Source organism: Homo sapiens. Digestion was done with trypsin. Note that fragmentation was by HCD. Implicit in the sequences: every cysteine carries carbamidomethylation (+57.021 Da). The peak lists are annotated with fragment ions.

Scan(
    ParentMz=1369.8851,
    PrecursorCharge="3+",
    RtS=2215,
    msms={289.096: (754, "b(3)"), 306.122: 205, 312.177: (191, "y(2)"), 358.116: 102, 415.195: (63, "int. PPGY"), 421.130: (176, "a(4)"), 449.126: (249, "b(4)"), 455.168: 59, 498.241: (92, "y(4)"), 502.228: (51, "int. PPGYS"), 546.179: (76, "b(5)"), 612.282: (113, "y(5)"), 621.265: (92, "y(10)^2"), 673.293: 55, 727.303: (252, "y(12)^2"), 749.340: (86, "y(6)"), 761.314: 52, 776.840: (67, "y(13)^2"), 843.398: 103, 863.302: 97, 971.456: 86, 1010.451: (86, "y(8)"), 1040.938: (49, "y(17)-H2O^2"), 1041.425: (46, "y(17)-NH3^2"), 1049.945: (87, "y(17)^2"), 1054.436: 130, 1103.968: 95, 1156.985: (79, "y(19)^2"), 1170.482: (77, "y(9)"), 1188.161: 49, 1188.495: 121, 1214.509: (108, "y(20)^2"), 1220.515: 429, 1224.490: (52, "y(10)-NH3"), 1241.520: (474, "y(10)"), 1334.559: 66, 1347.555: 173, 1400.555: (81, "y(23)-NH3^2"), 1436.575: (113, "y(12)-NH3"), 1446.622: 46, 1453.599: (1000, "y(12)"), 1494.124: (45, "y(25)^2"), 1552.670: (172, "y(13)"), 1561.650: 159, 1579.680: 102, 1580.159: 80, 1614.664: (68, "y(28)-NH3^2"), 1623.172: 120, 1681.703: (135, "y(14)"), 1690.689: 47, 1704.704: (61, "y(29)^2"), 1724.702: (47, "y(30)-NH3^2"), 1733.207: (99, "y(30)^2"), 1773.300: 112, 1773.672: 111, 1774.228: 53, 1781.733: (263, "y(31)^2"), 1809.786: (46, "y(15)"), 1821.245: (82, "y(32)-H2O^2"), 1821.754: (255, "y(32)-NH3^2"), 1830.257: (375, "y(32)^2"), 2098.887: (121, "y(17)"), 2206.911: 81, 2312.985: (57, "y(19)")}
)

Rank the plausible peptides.
CGACPPGYSGNGIQCTDVDECKEVPDACFNHNGEHR (very strong)

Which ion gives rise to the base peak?
The ion at m/z 1453.599 is y(12), corresponding to the last 12 residues (PDACFNHNGEHR), charge 1+.

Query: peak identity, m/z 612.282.
You are looking at y(5) at m/z 612.282, which corresponds to the last 5 residues (NGEHR), charge 1+.